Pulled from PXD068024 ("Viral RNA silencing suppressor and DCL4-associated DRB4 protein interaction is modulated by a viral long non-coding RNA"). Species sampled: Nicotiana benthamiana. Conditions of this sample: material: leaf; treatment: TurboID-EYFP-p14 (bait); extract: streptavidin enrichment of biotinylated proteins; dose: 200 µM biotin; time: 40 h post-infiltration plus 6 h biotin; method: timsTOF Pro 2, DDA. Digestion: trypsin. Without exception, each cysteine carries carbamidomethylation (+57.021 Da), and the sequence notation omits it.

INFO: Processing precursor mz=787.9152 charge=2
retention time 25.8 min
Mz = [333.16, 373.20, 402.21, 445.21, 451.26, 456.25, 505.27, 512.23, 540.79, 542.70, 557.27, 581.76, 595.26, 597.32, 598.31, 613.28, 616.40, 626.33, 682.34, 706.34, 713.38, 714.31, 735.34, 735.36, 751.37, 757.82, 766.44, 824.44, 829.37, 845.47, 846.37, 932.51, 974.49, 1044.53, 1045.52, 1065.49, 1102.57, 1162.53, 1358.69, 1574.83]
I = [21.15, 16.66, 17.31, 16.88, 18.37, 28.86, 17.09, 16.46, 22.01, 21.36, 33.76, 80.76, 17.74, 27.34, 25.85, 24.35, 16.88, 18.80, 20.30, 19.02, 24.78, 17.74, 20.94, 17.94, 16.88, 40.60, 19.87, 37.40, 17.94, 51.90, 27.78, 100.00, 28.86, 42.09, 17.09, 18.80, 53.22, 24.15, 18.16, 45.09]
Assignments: 505.27 (y5), 845.47 (y8), 932.51 (y9), 1574.83 (precursor)
Leading candidate: IVEDSVSLINDATAK
Confidence in the match: about even
Not ruled out: n/a